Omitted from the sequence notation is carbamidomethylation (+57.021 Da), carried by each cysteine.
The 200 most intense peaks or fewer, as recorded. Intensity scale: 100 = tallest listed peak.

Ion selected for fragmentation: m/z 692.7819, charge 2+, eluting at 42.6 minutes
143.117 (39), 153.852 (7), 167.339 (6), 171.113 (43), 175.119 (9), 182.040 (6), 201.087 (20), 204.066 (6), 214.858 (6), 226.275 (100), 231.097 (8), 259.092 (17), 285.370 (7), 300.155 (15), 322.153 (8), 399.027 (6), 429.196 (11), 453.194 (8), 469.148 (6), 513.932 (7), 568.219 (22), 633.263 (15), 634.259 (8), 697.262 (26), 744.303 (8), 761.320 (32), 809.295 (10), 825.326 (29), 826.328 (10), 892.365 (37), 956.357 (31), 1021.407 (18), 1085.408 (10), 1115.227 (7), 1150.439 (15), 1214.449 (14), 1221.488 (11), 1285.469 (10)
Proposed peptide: VAEEMQEDMM(ox)R (0.85) or VAEEMQEDM(ox)MR (0.10)
Modifications: oxidation on M10 | Chemical formula: C53H89N15O22S3 | Explained intensity: 68% | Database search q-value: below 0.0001 | Species: Chlamydomonas reinhardtii | Order taken from the database: none
Peak assignments (first sequence): 143.117: a2; 171.113: b2; 175.119: y1; 201.087: int(AE); 231.097: int(EE-CO); 259.092: int(EE); 300.155: b3; 322.153: y2; 429.196: b4; 453.194: y3; 568.219: y4; 633.263: y5-CH4SO; 697.262: y5; 761.320: y6-CH4SO; 825.326: y6; 826.328: y6 iso1; 892.365: y7-CH4SO; 956.357: y7; 1021.407: y8-CH4SO; 1085.408: y8; 1214.449: y9; 1221.488: y10-CH4SO; 1285.469: y10

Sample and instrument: Species in the dataset: Synechocystis sp. PCC 6803 and Chlamydomonas reinhardtii. Sample details: extract: co-immunoprecipitation eluate, in-gel trypsin digest. Cleaved with trypsin. Peptides were fragmented with HCD.